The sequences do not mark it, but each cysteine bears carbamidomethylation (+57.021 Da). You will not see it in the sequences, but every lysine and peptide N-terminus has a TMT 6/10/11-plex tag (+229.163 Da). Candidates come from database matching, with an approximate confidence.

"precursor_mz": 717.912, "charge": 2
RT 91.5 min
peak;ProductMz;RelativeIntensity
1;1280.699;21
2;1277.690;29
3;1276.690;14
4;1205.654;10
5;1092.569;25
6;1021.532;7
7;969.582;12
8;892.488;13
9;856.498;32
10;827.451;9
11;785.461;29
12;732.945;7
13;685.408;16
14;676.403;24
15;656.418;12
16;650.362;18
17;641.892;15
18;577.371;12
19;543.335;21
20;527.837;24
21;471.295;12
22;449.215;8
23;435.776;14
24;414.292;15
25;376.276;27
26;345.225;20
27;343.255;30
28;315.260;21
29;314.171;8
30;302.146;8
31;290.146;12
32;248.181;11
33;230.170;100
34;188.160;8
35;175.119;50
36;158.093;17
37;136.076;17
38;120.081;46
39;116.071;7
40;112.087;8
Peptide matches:
* LAELEALFGSR (99%)
PTMs: only the fixed ones; Chemical formula: C62[13C]4H108N15[15N]O19; Theoretical neutral mass: 1433.8081 Da; Share of listed intensity explained: 61%; Cleavages seen: 8 of 10; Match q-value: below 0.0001; Measured neutral mass: 1433.809 Da; Residues whose order the peaks leave open: F8-S10
Identified fragments:
  175.12 y1
  650.36 y6
  892.49 y8
  1021.53 y9
  1092.57 y10
  343.26 b1
  414.29 b2
  543.34 b3
  656.42 b4
  785.46 b5
  856.50 b6
  969.58 b7
  158.09 y1-NH3
  302.15 y3-NH3
  449.22 y4-NH3
  315.26 a1
  314.17 int(AEL)
  112.09 immonium R-NH3
  120.08 immonium F
  230.17 tag ion

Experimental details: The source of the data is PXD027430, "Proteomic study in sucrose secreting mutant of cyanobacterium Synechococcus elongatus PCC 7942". Taxonomy: Synechococcus elongatus PCC 7942 = FACHB-805. The sample: strain: PCC 7942. The sample was digested using trypsin. Instrument | Q Exactive HF.